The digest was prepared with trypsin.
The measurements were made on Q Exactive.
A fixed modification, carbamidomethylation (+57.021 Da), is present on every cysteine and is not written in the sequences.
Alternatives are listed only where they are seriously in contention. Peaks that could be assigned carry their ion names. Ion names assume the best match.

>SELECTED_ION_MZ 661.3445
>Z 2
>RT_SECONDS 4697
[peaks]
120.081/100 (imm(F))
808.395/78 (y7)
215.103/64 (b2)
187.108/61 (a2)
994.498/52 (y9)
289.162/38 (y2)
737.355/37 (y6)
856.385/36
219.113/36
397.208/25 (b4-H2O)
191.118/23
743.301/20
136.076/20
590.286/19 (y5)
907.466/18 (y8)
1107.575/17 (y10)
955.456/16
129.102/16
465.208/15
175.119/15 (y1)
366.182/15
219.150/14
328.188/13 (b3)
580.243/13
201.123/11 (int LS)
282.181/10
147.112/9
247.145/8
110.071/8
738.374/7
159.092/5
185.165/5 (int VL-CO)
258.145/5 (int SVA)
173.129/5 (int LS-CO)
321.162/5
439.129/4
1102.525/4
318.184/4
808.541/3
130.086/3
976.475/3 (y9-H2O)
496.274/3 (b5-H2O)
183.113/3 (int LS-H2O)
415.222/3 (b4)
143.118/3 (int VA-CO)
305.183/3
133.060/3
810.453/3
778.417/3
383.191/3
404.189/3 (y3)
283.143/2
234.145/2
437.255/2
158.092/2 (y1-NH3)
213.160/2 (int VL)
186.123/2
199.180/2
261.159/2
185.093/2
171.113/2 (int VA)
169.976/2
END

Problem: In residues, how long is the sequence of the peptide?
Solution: Residue count: 12.

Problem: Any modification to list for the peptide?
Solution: Modifications to report: none.

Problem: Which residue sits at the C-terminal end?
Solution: Arginine (R)

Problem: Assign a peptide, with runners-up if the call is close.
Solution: DVLSVAFSVDNR (90%)
Another precursor seems to contribute: FAFVLYDCASK (2+, m/z 660.82): y1 147.112, b2 219.113, y2 234.145, y3 305.183, b3 366.182, y5 580.243, y6 743.301, y7 856.385, y8 955.456, y9 1102.525